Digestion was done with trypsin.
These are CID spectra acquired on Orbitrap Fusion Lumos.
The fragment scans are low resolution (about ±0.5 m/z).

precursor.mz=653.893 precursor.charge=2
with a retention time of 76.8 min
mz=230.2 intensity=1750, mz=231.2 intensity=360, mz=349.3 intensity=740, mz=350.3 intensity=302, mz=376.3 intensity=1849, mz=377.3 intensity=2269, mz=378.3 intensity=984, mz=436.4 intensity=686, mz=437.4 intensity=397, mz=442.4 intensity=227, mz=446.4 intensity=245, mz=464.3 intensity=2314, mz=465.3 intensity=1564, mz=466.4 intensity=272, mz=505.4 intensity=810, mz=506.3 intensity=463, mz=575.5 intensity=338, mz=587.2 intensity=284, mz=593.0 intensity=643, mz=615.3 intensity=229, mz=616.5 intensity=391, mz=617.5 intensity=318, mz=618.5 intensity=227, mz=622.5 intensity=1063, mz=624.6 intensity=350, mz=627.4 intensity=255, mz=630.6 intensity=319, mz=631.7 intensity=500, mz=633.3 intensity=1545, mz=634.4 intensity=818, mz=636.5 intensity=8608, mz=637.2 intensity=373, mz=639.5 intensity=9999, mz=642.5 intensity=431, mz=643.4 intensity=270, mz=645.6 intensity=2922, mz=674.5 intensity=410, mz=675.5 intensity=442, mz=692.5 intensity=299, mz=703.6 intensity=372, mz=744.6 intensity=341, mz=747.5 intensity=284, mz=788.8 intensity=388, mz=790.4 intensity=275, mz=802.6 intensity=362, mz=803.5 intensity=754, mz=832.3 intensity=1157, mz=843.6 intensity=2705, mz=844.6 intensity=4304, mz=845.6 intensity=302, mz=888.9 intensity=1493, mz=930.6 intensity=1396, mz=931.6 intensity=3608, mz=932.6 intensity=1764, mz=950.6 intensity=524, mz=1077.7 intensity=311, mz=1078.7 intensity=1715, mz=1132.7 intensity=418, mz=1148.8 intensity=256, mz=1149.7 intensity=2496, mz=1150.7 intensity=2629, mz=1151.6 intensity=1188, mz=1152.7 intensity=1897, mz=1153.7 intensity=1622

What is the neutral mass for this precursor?
1305.771 Da, i.e. (m/z − 1.00728) × 2.

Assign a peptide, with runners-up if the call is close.
#1 [+229.1629]-FSPIQEK[+229.1629] (probable)
#2 [+229.1629]-FSLPQEK[+229.1629] (outside chance)
Different peptides fit this precursor.

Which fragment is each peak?
376.3: y1, 505.4: y2, 633.3: y3, 843.6: y5, 930.6: y6, 377.3: b1, 464.3: b2, 674.5: b4, 802.6: b5, 931.6: b6, 615.3: y3-18, 616.5: y3-17, 446.4: b2-18, 349.3: a1, 436.4: a2, 634.4: y3+i, 932.6: b6+i

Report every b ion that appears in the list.
b1, b2, b4, b5 and b6.

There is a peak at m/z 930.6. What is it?
The ion observed at m/z 930.6 is y6. It represents the last 6 residues (SPIQEK), charge 1+.

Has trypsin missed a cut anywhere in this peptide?
No missed sites.